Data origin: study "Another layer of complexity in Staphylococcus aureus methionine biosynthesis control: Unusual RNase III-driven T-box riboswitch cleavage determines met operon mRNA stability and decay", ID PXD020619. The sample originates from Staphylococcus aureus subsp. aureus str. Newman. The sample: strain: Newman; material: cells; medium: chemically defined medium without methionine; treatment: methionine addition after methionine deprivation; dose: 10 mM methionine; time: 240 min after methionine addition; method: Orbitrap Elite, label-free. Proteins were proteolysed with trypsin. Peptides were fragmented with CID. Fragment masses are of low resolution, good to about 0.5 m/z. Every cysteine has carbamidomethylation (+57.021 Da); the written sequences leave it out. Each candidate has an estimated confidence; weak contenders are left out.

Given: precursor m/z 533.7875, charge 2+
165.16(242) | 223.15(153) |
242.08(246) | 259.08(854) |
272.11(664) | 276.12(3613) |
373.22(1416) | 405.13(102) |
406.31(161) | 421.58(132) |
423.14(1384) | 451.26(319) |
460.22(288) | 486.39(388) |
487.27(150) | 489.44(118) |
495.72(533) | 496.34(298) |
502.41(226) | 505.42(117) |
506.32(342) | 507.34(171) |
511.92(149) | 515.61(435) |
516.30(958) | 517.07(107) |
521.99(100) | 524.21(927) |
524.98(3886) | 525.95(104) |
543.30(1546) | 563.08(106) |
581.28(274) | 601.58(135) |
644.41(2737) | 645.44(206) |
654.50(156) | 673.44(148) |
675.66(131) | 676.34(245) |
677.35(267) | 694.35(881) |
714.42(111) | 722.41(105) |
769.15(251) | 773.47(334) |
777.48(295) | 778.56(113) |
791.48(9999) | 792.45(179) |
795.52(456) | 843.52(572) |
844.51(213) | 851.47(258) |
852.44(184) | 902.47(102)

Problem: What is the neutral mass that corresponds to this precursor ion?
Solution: 1065.560 Da, from (m/z − 1.00728) × 2.

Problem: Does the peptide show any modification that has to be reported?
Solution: No reportable modification.

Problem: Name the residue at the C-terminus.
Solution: R, arginine.

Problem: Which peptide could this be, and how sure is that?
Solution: FQFTGLTPR (0.99)

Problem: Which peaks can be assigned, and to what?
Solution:
* 259.08 = b2-NH3
* 272.11 = y2
* 276.12 = b2
* 373.22 = y3
* 423.14 = b3
* 451.26 = y8-H2O^2+
* 460.22 = y8^2+
* 486.39 = y4
* 487.27 = y4 isotope
* 496.34 = a4
* 506.32 = b4-H2O
* 524.21 = b4
* 524.98 = precursor-H2O^2+
* 543.30 = y5
* 581.28 = b5
* 644.41 = y6
* 645.44 = y6 isotope
* 676.34 = b6-H2O
* 677.35 = b6-NH3
* 694.35 = b6
* 773.47 = y7-H2O
* 777.48 = b7-H2O
* 778.56 = b7-H2O isotope
* 791.48 = y7
* 792.45 = y7 isotope
* 795.52 = b7

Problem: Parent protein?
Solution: Staphopain A (sspP, P81297), residues 274 to 282 (not unique: other genes encoding it, 7).

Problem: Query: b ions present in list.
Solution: b2, b3, b4, b5, b6 and b7.

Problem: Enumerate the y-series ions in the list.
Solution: y2, y3, y4, y5, y6, y7 and y8.

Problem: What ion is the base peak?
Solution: The signal at m/z 791.48 corresponds to y7, namely the last 7 residues (FTGLTPR), charge 1+.